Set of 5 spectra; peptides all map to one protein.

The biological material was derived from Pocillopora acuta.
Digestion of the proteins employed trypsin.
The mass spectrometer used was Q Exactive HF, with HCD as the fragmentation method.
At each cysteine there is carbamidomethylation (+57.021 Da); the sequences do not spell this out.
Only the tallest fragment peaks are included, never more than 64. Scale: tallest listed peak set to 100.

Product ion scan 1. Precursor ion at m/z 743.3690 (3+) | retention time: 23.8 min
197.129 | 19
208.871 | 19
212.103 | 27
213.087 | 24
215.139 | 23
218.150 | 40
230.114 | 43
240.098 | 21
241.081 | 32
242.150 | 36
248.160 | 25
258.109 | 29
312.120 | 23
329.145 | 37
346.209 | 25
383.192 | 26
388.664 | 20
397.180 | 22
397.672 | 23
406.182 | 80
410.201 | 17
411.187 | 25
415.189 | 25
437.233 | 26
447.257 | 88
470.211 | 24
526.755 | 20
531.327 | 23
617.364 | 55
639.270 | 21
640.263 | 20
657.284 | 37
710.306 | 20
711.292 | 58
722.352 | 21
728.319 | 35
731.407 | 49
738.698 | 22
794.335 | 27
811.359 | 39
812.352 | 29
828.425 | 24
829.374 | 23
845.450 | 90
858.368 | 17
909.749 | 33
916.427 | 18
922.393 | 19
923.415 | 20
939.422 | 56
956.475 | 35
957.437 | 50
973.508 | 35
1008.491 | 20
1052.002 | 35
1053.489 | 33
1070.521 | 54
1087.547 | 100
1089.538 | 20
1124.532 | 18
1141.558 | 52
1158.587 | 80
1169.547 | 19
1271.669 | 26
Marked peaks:
1087.547 y10
845.450 y8
447.257 y4
1158.587 y11
711.292 b7-NH3
939.422 b9-H2O
617.364 y6
1070.521 b10
1141.558 b11
957.437 b9
731.407 y7
230.114 a2
218.150 y2
811.359 b8-H2O
657.284 b6
329.145 b3
242.150 internal QL
973.508 y9
956.475 y9-NH3
728.319 b7
1053.489 b10-NH3
241.081 b2-NH3
812.352 b8-NH3
258.109 b2
1271.669 y12
346.209 y3
411.187 b4-NH3
828.425 y8-NH3
215.139 internal LT
829.374 b8
312.120 b3-NH3
240.098 b2-H2O
639.270 b6-H2O
710.306 b7-H2O
640.263 b6-NH3
197.129 internal LT-H2O
1124.532 b11-NH3
410.201 b4-H2O
Proposed peptide: QEAVDNATQLANQNNGLTQAK - 0.99

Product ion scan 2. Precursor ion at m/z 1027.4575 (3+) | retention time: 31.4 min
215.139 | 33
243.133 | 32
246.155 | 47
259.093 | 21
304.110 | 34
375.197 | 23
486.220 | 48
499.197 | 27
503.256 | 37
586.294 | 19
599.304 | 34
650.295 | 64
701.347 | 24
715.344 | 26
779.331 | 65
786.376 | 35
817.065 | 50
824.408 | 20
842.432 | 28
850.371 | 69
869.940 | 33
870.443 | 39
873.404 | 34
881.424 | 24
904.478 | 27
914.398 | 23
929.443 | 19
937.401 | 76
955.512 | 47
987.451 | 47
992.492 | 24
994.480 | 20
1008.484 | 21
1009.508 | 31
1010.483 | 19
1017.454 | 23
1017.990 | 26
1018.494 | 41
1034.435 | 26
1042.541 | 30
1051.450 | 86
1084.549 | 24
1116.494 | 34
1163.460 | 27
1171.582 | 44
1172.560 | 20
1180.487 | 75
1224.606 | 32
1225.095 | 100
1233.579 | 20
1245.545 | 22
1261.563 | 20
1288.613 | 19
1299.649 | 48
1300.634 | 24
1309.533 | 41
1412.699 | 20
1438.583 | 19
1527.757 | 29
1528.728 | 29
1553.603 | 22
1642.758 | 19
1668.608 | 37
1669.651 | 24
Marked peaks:
1051.450 y9
937.401 y8
1180.487 y10
850.371 y7
779.331 y6
650.295 y5
486.220 b4
1299.649 b11
955.512 b8
246.155 y2
987.451 y9-CH4SO
1171.582 b10
1309.533 y11
503.256 y4
1668.608 y14
786.376 y7-CH4SO
599.304 b5
1116.494 y10-CH4SO
873.404 y8-CH4SO
215.139 a2
243.133 b2
1042.541 b9
1527.757 b13
842.432 b7
1163.460 y10-NH3
1034.435 y9-NH3
375.197 y3
1553.603 y13
259.093 internal EE
824.408 b7-H2O
1642.758 b14
1438.583 y12
586.294 b10++
Proposed peptide: LEDQIKDLSEQLDDEEENSAEM[Oxidation]QEAR - 0.99

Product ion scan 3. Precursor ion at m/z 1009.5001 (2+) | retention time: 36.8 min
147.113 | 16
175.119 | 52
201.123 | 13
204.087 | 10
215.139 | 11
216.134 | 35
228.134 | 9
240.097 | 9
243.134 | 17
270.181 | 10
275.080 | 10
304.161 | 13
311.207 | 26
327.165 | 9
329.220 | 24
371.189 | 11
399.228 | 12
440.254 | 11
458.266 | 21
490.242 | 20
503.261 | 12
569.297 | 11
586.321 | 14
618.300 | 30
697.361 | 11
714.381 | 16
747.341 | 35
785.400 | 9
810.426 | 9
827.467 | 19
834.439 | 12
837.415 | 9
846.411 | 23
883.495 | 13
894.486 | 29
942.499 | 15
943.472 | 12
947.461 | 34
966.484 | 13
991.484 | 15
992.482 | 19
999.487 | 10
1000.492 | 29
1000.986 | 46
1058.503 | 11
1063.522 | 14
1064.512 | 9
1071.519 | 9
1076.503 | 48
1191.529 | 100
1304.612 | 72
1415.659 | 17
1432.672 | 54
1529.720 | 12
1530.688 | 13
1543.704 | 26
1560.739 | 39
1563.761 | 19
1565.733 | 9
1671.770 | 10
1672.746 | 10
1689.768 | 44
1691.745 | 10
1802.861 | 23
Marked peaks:
1191.529 y9
1304.612 y10
1432.672 y11
175.119 y1
1076.503 y8
1000.986 p-NH3++
1689.768 y13
1560.739 y12
747.341 y5
216.134 b2
947.461 y7
618.300 y4
1000.492 p-H2O++
1543.704 y12-NH3
311.207 b3-H2O
329.220 b3
1802.861 y14
846.411 y6
458.266 b4
490.242 y3
827.467 b7
1415.659 y11-NH3
243.134 internal LE
714.381 b6
942.499 b8
586.321 b5
201.123 internal TV
304.161 y2
215.139 internal LE-CO
440.254 b4-H2O
569.297 b5-NH3
1672.746 y13-NH3
1671.770 y13-H2O
Proposed peptide: SKLEQQIDETVEQWER - 0.90

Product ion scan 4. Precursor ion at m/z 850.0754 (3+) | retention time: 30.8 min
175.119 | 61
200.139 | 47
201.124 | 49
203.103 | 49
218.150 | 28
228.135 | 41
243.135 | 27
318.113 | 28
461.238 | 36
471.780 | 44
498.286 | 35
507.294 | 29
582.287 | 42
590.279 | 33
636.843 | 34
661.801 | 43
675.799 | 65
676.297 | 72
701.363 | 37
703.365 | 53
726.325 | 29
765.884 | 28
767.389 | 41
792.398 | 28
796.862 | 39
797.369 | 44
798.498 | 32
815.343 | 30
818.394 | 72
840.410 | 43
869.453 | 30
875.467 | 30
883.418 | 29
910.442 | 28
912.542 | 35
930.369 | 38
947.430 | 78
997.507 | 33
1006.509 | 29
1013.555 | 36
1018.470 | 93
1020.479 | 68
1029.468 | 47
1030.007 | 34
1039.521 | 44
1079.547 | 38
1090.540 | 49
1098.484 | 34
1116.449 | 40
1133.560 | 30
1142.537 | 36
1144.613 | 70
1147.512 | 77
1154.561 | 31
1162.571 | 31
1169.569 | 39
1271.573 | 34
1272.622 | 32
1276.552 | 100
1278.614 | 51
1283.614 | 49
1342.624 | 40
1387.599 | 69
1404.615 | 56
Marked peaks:
1276.552 y11
1018.470 y9
947.430 y8
1147.512 y10
818.394 y7
1144.613 b10
1387.599 y12-NH3
1404.615 y12
703.365 y6
201.124 y2-NH3
200.139 y2-H2O
701.363 b12++
461.238 y4
912.542 b8
498.286 b9-H2O++
636.843 b11++
590.279 y5
798.498 b7
507.294 b9++
765.884 b13++
792.398 b14-H2O++
218.150 y2
Proposed peptide: RKLEGTINTMQEEAEDLENEAK - 0.99

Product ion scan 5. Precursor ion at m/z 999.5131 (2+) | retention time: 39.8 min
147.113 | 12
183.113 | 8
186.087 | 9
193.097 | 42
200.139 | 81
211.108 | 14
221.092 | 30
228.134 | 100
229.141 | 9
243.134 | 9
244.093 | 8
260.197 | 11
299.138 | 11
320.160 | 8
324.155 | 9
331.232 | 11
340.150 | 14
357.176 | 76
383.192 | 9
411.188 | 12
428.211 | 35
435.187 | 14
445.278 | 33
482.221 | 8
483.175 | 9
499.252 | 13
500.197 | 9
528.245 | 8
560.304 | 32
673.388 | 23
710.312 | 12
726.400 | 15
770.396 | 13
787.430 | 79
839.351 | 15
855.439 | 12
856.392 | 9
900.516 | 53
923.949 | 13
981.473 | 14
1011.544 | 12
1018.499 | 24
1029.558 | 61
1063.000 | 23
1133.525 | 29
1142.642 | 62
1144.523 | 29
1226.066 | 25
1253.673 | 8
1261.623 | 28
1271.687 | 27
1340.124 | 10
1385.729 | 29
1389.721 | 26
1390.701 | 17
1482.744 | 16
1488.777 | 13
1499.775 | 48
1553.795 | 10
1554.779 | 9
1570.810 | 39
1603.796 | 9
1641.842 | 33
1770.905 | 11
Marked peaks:
228.134 b2
200.139 a2
787.430 y7
357.176 b3
1142.642 y10
1029.558 y9
900.516 y8
1499.775 y13
1570.810 y14
428.211 b4
445.278 y4
1641.842 y15
560.304 y5
1385.729 y12
1271.687 y11
673.388 y6
1482.744 y13-NH3
839.351 b8-NH3
211.108 b2-NH3
340.150 b3-NH3
499.252 b5
147.113 y1
411.188 b4-NH3
710.312 b7-NH3
1011.544 y9-H2O
260.197 y2
331.232 y3
1553.795 y14-NH3
186.087 internal AN
243.134 internal LE
244.093 internal NE
482.221 b5-NH3
1253.673 y11-H2O
Proposed peptide: NLEAANNELEINLDNALK - 0.99

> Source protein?
Myosin motor domain-containing protein (pdam_00004233, A0A3M6UH47, Pocillopora damicornis).